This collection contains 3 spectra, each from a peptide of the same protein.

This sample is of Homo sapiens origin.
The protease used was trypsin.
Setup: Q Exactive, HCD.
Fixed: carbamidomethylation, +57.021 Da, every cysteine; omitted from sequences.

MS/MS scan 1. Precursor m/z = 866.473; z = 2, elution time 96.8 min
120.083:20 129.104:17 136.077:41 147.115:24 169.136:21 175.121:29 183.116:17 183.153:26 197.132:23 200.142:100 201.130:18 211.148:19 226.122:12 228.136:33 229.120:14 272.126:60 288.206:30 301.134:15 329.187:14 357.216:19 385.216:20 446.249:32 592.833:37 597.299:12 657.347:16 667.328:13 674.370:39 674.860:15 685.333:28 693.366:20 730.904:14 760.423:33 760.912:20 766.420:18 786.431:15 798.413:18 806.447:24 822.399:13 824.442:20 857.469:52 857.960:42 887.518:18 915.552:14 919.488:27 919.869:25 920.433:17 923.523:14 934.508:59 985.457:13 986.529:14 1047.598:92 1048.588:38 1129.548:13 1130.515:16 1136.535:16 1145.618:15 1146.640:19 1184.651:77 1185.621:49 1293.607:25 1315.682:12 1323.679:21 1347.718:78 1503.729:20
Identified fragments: y1 +R at 175.121 | y2 +L at 288.206 | y5 +FEE at 693.366 | y6 +L at 806.447 | y7 +Q at 934.508 | y8 +L at 1047.598 | y9 +H at 1184.651 | y9^2 at 592.833 | y10 +Y at 1347.718 | y10^2 at 674.370 | y11^2 +I at 730.904 | y12^2 +A at 766.420 | b3 +EAA at 272.126 | b4 +I at 385.216 | b6 +YH at 685.333 | b7 +L at 798.413 | b11 at 1315.682 | b6-18 at 667.328 | a4 at 357.216 | precursor-18^2 at 857.469 | precursor-17^2 at 857.960 | internal-YH at 301.134 | imm. F at 120.083 | imm. Y at 136.077
Potential peptides:
* EAAIYHLQLFEELR | very high

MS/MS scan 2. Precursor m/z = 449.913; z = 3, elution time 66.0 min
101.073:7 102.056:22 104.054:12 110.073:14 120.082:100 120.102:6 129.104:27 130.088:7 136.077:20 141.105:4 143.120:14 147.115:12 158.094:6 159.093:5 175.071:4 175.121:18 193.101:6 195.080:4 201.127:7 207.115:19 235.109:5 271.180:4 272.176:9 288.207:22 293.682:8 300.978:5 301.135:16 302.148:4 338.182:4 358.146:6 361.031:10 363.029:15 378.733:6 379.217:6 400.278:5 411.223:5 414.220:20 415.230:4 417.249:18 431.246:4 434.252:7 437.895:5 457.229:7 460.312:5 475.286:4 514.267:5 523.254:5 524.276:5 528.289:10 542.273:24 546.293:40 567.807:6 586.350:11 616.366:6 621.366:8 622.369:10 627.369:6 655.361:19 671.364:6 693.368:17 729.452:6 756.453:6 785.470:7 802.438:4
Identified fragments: y1 +R at 175.121 | y2 +L at 288.207 | y3 +E at 417.249 | y4 +E at 546.293 | y5 +F at 693.368 | b2 +YH at 301.135 | b3 +L at 414.220 | b4 +Q at 542.273 | b5 +L at 655.361 | b6 +F at 802.438 | y1-17 at 158.094 | y2-17 at 271.180 | y4-18 at 528.289 | y5-18^2 at 338.182 | b4-18 at 524.276 | b7-18^2 at 457.229 | a5 at 627.369 | imm. Q at 101.073 | imm. E at 102.056 | imm. H at 110.073 | imm. F at 120.082 | imm. Y at 136.077
Potential peptides:
* YHLQLFEELR | very high

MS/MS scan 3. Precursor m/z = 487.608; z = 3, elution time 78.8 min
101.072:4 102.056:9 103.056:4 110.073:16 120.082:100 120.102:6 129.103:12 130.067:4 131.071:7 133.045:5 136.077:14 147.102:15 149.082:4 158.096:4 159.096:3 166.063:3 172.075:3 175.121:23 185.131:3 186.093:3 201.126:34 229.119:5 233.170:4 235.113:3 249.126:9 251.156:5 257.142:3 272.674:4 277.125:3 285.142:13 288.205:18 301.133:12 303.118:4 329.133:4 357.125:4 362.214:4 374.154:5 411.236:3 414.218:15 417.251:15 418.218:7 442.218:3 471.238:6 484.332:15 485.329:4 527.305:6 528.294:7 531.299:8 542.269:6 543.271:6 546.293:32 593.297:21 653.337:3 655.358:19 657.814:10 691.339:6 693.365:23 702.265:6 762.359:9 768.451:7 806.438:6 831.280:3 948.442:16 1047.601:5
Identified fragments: y1 +R at 175.121 | y2 +L at 288.205 | y3 +E at 417.251 | y4 +E at 546.293 | y5 +F at 693.365 | y6 +L at 806.438 | y8 +LQ at 1047.601 | b3 +IYH at 414.218 | b4 +L at 527.305 | b5 +Q at 655.358 | b6 +L at 768.451 | y1-17 at 158.096 | internal-HL at 251.156 | internal-YH at 301.133 | imm. Q at 101.072 | imm. E at 102.056 | imm. H at 110.073 | imm. F at 120.082 | imm. Y at 136.077
Potential peptides:
* IYHLQLFEELR | very high

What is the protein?
Pyruvate kinase PKM (PKM, P14618).

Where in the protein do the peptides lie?
EAAIYHLQLFEELR (386-399), IYHLQLFEELR (389-399), YHLQLFEELR (390-399).

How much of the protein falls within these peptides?
14 out of 531 residues (3%).